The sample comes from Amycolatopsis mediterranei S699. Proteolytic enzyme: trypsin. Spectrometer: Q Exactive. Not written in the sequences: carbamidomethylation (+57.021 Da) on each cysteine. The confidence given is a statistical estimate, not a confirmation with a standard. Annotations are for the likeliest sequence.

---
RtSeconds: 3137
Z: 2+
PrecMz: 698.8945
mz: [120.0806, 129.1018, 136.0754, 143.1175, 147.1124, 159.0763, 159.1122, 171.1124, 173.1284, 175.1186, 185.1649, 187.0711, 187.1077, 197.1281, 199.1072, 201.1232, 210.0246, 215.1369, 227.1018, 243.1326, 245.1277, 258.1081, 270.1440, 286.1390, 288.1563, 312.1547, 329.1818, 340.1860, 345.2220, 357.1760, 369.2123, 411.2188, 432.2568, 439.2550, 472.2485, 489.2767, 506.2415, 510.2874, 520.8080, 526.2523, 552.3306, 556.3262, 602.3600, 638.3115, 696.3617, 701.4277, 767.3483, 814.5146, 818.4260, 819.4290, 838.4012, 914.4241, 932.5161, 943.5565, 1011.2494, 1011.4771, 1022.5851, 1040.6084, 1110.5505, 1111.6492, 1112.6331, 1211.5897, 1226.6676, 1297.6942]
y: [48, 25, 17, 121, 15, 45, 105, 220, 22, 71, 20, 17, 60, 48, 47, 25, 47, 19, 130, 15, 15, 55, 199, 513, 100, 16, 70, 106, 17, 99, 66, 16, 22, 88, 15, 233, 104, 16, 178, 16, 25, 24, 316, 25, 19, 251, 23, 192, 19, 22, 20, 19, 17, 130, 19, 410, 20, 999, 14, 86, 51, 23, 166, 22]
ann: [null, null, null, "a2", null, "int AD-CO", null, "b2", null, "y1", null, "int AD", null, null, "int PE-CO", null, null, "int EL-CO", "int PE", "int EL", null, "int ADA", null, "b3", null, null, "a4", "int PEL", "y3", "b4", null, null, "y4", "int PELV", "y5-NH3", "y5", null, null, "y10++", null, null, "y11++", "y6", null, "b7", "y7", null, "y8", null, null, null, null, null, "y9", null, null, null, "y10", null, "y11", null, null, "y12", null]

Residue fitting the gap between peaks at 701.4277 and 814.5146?
Difference 113.0869, in line with leucine or isoleucine (L/I) (residue mass 113.0841).

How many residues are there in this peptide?
14 residues long.

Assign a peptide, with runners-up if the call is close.
VADAPELVIGSGIR, probability 0.99
Looks chimeric with: SVTVPFEFEGSAK, charge 2, m/z 699.35; its peaks: 147.1124 [y1], 187.1077 [b2], 288.1563 [b3], 638.3115 [y6], 914.4241 [y8], 1011.4771 [y9], 1110.5505 [y10], 1211.5897 [y11]